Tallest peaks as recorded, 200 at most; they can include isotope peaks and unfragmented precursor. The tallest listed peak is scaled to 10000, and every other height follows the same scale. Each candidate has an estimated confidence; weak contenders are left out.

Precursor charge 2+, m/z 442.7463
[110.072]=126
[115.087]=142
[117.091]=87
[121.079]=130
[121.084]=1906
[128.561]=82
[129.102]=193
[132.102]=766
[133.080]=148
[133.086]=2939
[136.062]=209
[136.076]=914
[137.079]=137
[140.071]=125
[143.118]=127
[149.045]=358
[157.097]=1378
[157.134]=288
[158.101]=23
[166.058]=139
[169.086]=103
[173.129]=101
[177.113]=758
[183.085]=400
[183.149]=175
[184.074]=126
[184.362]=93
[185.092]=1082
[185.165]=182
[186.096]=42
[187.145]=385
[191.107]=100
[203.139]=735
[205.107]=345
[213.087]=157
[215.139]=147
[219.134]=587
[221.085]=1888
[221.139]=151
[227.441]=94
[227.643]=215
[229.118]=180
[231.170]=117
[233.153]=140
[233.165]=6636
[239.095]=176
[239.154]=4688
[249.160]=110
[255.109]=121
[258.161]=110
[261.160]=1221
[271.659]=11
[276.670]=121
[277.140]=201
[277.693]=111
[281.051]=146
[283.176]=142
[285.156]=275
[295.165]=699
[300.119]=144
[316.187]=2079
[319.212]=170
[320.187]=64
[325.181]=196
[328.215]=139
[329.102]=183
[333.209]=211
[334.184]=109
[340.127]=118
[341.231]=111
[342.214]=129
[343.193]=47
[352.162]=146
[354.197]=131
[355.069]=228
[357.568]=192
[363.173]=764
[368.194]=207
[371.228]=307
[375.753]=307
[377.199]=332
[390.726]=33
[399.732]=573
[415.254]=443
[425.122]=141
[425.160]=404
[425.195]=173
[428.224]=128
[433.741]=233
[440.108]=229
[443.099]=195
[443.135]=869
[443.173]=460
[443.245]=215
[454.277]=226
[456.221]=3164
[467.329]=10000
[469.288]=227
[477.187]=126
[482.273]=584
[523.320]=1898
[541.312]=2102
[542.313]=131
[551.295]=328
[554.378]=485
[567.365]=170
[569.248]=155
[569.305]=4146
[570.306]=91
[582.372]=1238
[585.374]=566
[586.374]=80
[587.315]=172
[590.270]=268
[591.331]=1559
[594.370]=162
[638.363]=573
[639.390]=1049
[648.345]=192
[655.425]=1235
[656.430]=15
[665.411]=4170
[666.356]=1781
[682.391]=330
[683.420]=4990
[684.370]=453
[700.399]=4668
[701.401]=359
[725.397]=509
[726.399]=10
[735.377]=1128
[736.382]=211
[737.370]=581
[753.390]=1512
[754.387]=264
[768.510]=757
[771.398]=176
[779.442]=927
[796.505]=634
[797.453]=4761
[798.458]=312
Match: SPDRIPSL 99%
Elemental formula: C38H65N11O13; Matched intensity: 35%; Taxon: Homo sapiens; Order taken from the database: none
Peak identities: y1 132.102; a2 157.097; a2 isotope 158.101; b2 185.092; b2 isotope 186.096; y2 219.134; b5^2 285.156; b3 300.119; y3 316.187; b7-18^2 368.194; b7^2 377.199; a4 428.224; precursor-18^2 433.741; internal-RIPS 454.277; b4 456.221; internal-PDRI 482.273; a5 541.312; a5 isotope 542.313; b5-18 551.295; y5-18 567.365; b5 569.305; b5 isotope 570.306; y5 585.374; y5 isotope 586.374; a6 638.363; b6-18 648.345; b6 666.356; y6-18 682.391; y6 700.399; y6 isotope 701.401; a7 725.397; a7 isotope 726.399; b7-18 735.377; b7-18 isotope 736.382; b7 753.390; b7 isotope 754.387; y7-18 779.442; y7 797.453; y7 isotope 798.458

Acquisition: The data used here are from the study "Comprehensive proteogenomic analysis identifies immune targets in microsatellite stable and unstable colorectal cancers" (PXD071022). The sample was taken from Homo sapiens. Sample details: material: primary tumor tissue (colon); clinical group: colorectal adenocarcinoma; extract: HLA class I peptides (W6/32 immunoprecipitation). Digestion enzyme: none used. Instrument used: Orbitrap Ascend.